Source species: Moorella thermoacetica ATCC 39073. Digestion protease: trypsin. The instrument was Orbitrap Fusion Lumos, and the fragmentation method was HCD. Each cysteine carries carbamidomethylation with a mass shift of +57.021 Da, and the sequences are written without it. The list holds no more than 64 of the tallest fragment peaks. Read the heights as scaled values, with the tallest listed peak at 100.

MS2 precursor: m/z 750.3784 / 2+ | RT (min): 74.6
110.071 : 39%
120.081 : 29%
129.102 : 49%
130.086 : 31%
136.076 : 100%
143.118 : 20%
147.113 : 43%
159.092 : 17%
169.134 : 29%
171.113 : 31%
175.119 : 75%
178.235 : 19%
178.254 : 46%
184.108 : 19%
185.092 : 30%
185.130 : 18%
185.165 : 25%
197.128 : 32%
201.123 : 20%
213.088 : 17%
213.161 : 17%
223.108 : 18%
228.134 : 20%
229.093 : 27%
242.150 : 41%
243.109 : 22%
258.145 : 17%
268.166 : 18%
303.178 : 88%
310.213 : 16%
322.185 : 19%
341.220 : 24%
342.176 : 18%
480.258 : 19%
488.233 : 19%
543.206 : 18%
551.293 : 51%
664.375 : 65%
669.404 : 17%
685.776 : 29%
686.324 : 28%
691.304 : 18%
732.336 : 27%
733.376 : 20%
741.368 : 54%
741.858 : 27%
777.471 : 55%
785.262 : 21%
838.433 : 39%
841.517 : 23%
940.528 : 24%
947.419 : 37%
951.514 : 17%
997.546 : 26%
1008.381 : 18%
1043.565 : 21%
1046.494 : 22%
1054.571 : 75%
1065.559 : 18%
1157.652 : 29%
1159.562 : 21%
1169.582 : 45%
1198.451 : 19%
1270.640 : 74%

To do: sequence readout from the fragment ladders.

The precursor at m/z 750.3784 with charge 2+ has a neutral mass of 1498.742 Da.

In the y series, reading runs from the C-terminus and begins at water plus a proton (19.018):
y1 175.119: +156.101 = R
y(n) 480.258: +305.139 = a gap, left open
y(n) 551.293: +71.035 = A
y(n) 664.375: +113.082 = L/I
y(n) 777.471: +113.096 = L/I
y(n) 940.528: +163.057 = Y
y(n) 997.546: +57.018 = G
y(n) 1054.571: +57.025 = G
y(n) 1169.582: +115.011 = D
y(n) 1270.640: +101.058 = T
What remains between the final y ion and the whole peptide (MH+)? 229.11 = a gap (could be Q + T, in either order)

Result: [gap 229.11]TDGGYLLA[gap 305.139]R, incomplete where a mass is shown. Any L could be I.

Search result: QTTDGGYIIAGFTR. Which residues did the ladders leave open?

Gap 229.11 -> QT (229.106)
Gap 305.139 -> GFT (305.138)
Peptide mass: 1498.742 Da (calculated).

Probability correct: 99%
Ion assignments:
120.08	immonium F
136.08	immonium Y
175.12	y(1)+
213.09	b(2)-NH3+
242.15	internal IAG
480.26	y(4)+
543.21	b(6)-NH3+
551.29	y(5)+
664.38	y(6)+
741.37	p-H2O++
741.86	p-NH3++
777.47	y(7)+
940.53	y(8)+
997.55	y(9)+
1054.57	y(10)+
1169.58	y(11)+
1270.64	y(12)+